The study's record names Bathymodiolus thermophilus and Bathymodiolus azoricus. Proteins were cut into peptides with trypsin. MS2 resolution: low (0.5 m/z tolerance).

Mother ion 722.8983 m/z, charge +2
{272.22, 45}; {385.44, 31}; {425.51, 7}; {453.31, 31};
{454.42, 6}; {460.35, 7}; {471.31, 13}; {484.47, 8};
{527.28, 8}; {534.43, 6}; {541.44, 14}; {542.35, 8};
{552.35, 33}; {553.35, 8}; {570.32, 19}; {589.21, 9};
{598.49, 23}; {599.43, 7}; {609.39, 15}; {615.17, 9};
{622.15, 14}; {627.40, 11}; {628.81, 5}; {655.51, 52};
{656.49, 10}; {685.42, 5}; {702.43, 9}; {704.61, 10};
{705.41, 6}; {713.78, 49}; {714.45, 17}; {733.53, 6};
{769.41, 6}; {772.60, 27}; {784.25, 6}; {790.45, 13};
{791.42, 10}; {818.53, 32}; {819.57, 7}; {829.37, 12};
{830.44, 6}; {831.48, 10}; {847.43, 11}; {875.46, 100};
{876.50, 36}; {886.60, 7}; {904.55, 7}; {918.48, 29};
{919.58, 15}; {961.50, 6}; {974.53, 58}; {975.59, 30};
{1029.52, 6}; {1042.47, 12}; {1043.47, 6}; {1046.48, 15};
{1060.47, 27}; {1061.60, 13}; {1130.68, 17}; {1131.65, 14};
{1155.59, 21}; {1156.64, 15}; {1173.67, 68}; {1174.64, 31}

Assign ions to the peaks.
272.22 → y2 +PR
385.44 → y3 +I
484.47 → y4 +V
541.44 → y5 +G
598.49 → y6 +G
655.51 → y7 +G
818.53 → y8 +Y
875.46 → y9 +G
974.53 → y10 +V
1130.68 → y12 +GV
471.31 → b6
570.32 → b7 +V
627.40 → b8 +G
790.45 → b9 +Y
847.43 → b10 +G
904.55 → b11 +G
961.50 → b12 +G
1060.47 → b13 +V
1173.67 → b14 +I
685.42 → y15-H2O++
453.31 → b6-H2O
552.35 → b7-H2O
609.39 → b8-H2O
829.37 → b10-H2O
886.60 → b11-H2O
1042.47 → b13-H2O
1155.59 → b14-H2O
713.78 → precursor-H2O++
454.42 → b6-H2O isotope
553.35 → b7-H2O isotope
656.49 → y7 isotope
830.44 → b10-H2O isotope
876.50 → y9 isotope
975.59 → y10 isotope
1043.47 → b13-H2O isotope
1061.60 → b13 isotope
1131.65 → y12 isotope
1156.64 → b14-H2O isotope
1174.64 → b14 isotope

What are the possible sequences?
1. GGTVGVVGYGGGVIPR: 99%

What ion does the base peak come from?
The peak at m/z 875.46 is y9: the last 9 residues (GYGGGVIPR), charge 1+.

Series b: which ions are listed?
b6, b7, b8, b9, b10, b11, b12, b13 and b14.

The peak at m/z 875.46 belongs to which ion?
The ion y9 gives the peak at m/z 875.46; it corresponds to the last 9 residues (GYGGGVIPR), charge 1+.